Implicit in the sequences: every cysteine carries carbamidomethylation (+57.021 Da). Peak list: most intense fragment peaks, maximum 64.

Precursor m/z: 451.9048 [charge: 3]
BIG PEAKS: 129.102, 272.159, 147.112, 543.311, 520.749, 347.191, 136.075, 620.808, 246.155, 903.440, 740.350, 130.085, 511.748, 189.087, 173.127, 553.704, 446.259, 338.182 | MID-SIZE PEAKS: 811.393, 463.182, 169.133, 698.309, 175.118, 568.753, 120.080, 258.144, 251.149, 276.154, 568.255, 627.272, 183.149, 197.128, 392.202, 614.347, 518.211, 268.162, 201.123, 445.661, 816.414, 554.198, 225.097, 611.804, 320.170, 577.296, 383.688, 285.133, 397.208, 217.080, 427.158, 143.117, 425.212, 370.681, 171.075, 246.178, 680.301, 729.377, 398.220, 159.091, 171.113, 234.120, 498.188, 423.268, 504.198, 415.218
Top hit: LSLHSSDAPVAEK, very high, 99%
Monoisotopic mass: 1352.6936 Da
Mass error: -0.8 ppm
Cleavages seen: 12 of 12
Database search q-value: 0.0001
Protein: Eukaryotic translation initiation factor 4E-1 (ife-1, O45551)
Location: 197-209
Measured neutral mass: 1352.693 Da
What each peak is:
147.112: y1+
276.154: y2+
347.191: y3+
446.259: y4+
543.311: y5+
272.159: y5++
614.347: y6+
729.377: y7+
816.414: y8+
903.440: y9+
520.749: y10++
577.296: y11++
620.808: y12++
201.123: b2+
740.350: b7+
370.681: b7++
811.393: b8+
129.102: y1-H2O+
130.085: y1-NH3+
258.144: y2-H2O+
511.748: y10-H2O++
611.804: y12-H2O++
173.127: a2+
143.117: internal-VA-CO
169.133: internal-PV-CO
171.113: internal-VA
197.128: internal-PV
225.097: internal-HS
251.149: internal-LH
320.170: internal-SLH-H2O
338.182: internal-SLH
397.208: internal-PVAE
425.212: internal-SLHS
427.158: internal-HSSD

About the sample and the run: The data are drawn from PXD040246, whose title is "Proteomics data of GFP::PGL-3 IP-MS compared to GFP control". Species sampled: Caenorhabditis elegans. Proteins were cut into peptides with trypsin. Instrument: Orbitrap Exploris 480 (fragmentation by HCD).